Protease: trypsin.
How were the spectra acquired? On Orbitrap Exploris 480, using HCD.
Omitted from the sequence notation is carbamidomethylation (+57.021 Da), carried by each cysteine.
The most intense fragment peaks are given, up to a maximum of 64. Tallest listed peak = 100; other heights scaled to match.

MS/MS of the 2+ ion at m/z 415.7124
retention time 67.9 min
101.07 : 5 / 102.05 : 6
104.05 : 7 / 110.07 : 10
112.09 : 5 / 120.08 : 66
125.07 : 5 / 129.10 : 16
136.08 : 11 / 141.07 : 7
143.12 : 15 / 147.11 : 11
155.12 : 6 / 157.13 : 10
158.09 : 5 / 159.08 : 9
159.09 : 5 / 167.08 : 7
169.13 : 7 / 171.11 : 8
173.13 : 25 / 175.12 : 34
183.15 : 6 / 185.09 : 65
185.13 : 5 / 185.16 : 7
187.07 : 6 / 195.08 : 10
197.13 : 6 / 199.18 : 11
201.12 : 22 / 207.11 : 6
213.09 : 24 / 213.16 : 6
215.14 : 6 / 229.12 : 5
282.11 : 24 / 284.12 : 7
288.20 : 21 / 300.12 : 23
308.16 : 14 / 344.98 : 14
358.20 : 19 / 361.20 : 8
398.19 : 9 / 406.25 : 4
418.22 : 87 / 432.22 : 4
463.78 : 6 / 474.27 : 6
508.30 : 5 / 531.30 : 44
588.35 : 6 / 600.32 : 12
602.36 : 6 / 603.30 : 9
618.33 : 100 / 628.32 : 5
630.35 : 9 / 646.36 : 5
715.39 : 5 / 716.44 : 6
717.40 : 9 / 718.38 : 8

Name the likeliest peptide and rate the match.
DPSLGWR, 99%

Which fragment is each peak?
112.09 (imm(R-NH3)), 143.12 (LG-CO internal), 158.09 (y1-NH3), 159.09 (imm(W)), 171.11 (LG internal), 173.13 (SL-CO internal), 175.12 (y1), 185.09 (a2), 195.08 (b2-H2O), 201.12 (SL internal), 213.09 (b2), 282.11 (b3-H2O), 300.12 (b3), 358.20 (y6++), 361.20 (y2), 418.22 (y3), 531.30 (y4), 600.32 (y5-H2O), 618.33 (y5), 715.39 (y6)

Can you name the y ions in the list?
y1, y2, y3, y4, y5 and y6.

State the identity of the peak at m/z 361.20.
The ion y2 gives the peak at m/z 361.20; it corresponds to the last 2 residues (WR), charge 1+.

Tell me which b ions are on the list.
b2 and b3.